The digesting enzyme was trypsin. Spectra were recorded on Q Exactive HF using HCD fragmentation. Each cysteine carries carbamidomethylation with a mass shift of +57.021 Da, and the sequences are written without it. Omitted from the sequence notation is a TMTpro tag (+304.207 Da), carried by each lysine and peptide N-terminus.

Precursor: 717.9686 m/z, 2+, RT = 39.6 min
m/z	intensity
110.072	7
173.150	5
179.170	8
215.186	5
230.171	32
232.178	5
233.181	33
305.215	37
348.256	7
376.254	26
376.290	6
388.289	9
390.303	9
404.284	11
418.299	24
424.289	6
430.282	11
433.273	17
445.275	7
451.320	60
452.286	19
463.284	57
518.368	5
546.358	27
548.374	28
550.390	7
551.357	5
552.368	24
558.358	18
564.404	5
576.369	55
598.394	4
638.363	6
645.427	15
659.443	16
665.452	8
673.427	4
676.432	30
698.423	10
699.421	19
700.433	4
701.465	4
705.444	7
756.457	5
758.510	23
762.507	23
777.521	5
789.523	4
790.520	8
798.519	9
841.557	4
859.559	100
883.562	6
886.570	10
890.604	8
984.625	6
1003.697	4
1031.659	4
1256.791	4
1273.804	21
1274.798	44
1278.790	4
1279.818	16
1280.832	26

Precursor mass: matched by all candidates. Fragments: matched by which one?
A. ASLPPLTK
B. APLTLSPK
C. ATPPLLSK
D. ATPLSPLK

A

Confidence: 90%
Fragment annotation: y5 at 859.56; y1 at 451.32; b2 at 463.28; b3 at 576.37; cleaved tag at 305.22; a3 at 548.37; b1 at 376.25; y2 at 552.37; y4 at 762.51; b3-H2O at 558.36; a4 at 645.43; y5^2 at 430.28; y3 at 665.45; a1 at 348.26; b2-H2O at 445.28; b6 at 883.56; b4 at 673.43